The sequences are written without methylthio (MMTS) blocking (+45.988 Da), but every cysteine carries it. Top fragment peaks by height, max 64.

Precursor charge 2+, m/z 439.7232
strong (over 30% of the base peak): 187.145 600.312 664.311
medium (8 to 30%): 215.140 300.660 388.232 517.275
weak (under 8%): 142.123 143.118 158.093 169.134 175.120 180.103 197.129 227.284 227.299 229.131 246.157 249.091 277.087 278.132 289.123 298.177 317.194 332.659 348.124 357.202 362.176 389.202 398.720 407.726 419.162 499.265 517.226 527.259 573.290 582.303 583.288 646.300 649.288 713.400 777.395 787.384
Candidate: TIM[Oxidation]EAAAR
Assignment confidence: 99%
Monoisotopic mass: 877.4328 Da
Matched intensity: 89%
Neutral mass: 877.432 Da
Peptide ends: one end was not made by the enzyme
Assignments: 187.145 -> a2 | 600.312 -> y6-CH4SO | 664.311 -> y6 | 517.275 -> y5 | 388.232 -> y4 | 215.140 -> b2 | 300.660 -> y6-CH4SO(2+) | 175.120 -> y1 | 317.194 -> y3 | 332.659 -> y6(2+) | 277.087 -> int M[Oxidation]E | 407.726 -> prec-CH4SO(2+) | 357.202 -> y7-CH4SO(2+) | 499.265 -> y5-H2O | 389.202 -> y7(2+) | 246.157 -> y2 | 362.176 -> b3 | 713.400 -> y7-CH4SO | 158.093 -> y1-NH3 | 646.300 -> y6-H2O | 249.091 -> int M[Oxidation]E-CO | 229.131 -> y2-NH3 | 197.129 -> b2-H2O | 777.395 -> y7 | 419.162 -> int M[Oxidation]EAA | 298.177 -> b3-CH4SO | 348.124 -> int M[Oxidation]EA

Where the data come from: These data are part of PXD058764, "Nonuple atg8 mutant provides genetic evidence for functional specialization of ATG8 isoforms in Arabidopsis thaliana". Organism of origin: Arabidopsis thaliana. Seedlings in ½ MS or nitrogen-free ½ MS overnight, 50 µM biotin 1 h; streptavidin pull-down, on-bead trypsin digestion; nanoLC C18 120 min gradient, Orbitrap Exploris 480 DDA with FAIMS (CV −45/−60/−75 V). Protein cleavage by trypsin. Fragment spectra were generated by HCD and measured on Orbitrap Exploris 480.